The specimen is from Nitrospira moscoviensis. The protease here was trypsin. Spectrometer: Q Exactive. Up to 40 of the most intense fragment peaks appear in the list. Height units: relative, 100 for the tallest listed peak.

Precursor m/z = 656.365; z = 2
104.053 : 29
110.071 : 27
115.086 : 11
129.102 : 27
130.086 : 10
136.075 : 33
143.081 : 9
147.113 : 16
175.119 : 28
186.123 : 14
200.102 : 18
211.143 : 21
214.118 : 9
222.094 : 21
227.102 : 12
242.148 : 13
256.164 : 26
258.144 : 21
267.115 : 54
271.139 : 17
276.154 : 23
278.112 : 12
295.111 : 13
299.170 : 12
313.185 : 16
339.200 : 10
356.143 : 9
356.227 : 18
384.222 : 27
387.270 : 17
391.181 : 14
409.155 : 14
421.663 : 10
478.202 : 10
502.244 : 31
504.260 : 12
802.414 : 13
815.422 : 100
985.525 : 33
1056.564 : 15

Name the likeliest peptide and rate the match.
AALAGIPSEDIVR (99%)

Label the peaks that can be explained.
115.09 a2+, 143.08 b2+, 175.12 y1+, 242.15 internal-LAG, 256.16 b3+, 313.19 internal-ALAG, 339.20 internal-AGIP, 356.23 a5+, 384.22 b5+, 387.27 y3+, 815.42 y7+, 985.53 y9+, 1056.56 y10+

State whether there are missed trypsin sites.
Count: 0.

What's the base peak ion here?
Ion: y7+. m/z: 815.422. Corresponds to the last 7 residues (PSEDIVR), charge 1+.